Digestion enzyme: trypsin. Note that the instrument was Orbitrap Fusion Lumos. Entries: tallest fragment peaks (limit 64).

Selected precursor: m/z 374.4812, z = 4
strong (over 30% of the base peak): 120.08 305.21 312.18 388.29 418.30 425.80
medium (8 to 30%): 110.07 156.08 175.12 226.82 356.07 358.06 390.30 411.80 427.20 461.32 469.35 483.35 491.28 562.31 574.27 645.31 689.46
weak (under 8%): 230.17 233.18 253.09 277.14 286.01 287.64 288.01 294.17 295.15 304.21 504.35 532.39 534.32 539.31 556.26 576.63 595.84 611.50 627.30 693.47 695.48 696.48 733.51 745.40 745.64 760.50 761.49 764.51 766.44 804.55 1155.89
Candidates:
* [TMTpro]-LK[TMTpro]AFDHR: 99%
Modifications: a TMTpro tag on the N-terminus and a TMTpro tag on K2 | Chemical formula: C56[13C]14H113N15[15N]4O16 | Monoisotopic mass: 1493.8964 Da | Mass error: -0.5 ppm | Residues whose order the peaks leave open: none
Annotated peaks: 312.18 (y2); 305.21 (intact tag); 425.80 (b2++); 418.30 (b1); 120.08 (Imm-F); 461.32 (b3++); 110.07 (Imm-H); 175.12 (y1); 427.20 (y3); 574.27 (y4); 390.30 (a1); 645.31 (y5); 294.17 (y2-H2O); 287.64 (y4++); 539.31 (y6++); 295.15 (y2-NH3); 253.09 (int DH); 627.30 (y5-H2O); 766.44 (int K[TMTpro]AFD); 504.35 (int K[TMTpro]A); 556.26 (y4-H2O)